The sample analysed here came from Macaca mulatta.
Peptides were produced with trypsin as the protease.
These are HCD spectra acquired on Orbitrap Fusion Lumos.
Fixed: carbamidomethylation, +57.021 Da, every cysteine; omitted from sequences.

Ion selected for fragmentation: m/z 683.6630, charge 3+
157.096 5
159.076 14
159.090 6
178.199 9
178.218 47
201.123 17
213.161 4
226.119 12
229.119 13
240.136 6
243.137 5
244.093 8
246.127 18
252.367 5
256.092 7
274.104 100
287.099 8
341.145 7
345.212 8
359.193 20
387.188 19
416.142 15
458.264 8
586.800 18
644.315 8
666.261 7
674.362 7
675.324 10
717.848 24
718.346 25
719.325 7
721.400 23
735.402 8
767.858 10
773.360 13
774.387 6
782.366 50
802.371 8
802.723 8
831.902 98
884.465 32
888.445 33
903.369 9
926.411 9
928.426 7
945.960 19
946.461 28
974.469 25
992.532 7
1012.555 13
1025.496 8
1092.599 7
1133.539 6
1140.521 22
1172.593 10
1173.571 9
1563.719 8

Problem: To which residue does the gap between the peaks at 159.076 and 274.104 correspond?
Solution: The step is 115.028; aspartate (D) has residue mass 115.027 and matches it.

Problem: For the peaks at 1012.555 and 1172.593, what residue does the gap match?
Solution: Taking the difference yields 160.038, in agreement with cysteine (C) with carbamidomethylation, residue mass 160.031.

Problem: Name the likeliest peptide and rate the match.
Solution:
- TGDIVEFDCKYGYRPTK | secure, 99%

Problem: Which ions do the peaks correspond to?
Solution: y3 (345.21), y6 (721.40), y7 (884.47), y8 (1012.56), y9 (1172.59), y9++ (586.80), y10++ (644.32), y11++ (717.85), y12 (1563.72), y12++ (782.37), y13++ (831.90), y14++ (888.45), y15++ (945.96), y16++ (974.47), b2 (159.08), b3 (274.10), b4 (387.19), y12-H2O++ (773.36), b3-H2O (256.09), a4 (359.19), internal DI-CO (201.12), internal IV (213.16), internal DI (229.12), y11++ M+1 (718.35), y15++ M+1 (946.46)

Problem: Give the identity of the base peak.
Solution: m/z 274.104 corresponds to b3, i.e. the first 3 residues (TGD), charge 1+.